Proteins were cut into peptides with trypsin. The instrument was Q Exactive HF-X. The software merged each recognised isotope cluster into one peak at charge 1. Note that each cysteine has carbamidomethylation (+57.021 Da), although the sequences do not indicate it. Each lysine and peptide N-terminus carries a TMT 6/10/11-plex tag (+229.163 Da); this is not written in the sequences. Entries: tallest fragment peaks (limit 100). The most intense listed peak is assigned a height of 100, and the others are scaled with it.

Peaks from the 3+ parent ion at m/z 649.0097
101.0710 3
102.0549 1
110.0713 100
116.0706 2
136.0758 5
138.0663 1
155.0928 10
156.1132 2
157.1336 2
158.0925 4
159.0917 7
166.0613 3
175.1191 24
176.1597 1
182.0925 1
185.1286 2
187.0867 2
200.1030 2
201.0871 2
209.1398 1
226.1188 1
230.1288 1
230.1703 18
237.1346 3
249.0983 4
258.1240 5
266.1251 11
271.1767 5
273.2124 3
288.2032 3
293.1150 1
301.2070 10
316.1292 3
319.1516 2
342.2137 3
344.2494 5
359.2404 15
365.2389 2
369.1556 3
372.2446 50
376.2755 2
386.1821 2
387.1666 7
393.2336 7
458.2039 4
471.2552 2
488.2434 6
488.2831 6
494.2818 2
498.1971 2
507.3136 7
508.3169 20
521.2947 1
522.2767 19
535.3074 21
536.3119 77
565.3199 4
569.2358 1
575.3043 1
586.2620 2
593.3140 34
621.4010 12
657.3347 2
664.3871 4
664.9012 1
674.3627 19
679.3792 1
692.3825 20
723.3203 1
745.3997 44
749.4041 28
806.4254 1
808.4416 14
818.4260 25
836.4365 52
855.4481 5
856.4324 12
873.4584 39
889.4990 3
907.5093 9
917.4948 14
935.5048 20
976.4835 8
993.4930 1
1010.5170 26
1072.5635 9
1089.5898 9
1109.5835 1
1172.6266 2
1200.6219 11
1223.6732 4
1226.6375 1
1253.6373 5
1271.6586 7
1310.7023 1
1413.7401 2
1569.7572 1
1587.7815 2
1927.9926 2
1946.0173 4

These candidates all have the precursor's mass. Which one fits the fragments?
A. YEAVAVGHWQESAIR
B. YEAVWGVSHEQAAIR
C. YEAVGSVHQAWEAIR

Best fit: C

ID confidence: 99%
Fragment assignments: 101.0710 (Imm-Q), 102.0549 (Imm-E), 110.0713 (Imm-H), 136.0758 (Imm-Y), 157.1336 (internal-AI-CO), 158.0925 (y1-NH3+), 159.0917 (Imm-W), 175.1191 (y1+), 185.1286 (internal-AI), 200.1030 (internal-QA), 201.0871 (internal-EA), 209.1398 (internal-VH-CO), 230.1288 (internal-AW-CO), 230.1703 (cleaved tag), 237.1346 (internal-VH), 258.1240 (internal-AW), 266.1251 (internal-HQ), 271.1767 (y2-NH3+), 288.2032 (y2+), 316.1292 (internal-WE), 342.2137 (y3-NH3+), 359.2404 (y3+), 365.2389 (a1+), 369.1556 (internal-AWE-H2O), 386.1821 (internal-QAW), 387.1666 (internal-AWE), 393.2336 (b1+), 458.2039 (internal-AWEA), 471.2552 (y4-NH3+), 488.2831 (y4+), 494.2818 (a2+), 522.2767 (b2+), 565.3199 (a3+), 575.3043 (b3-H2O+), 593.3140 (b3+), 657.3347 (y5-NH3+), 664.3871 (a4+), 674.3627 (y5+), 692.3825 (b4+), 745.3997 (y6+), 749.4041 (b5+), 808.4416 (a6+), 818.4260 (b6-H2O+), 836.4365 (b6+), 855.4481 (y7-H2O+), 856.4324 (y7-NH3+), 873.4584 (y7+), 907.5093 (a7+), 917.4948 (b7-H2O+), 935.5048 (b7+), 993.4930 (y8-NH3+), 1010.5170 (y8+), 1072.5635 (b8+), 1109.5835 (y9+), 1172.6266 (a9+), 1200.6219 (b9+), 1253.6373 (y11+), 1271.6586 (b10+), 1569.7572 (b12-NH3+)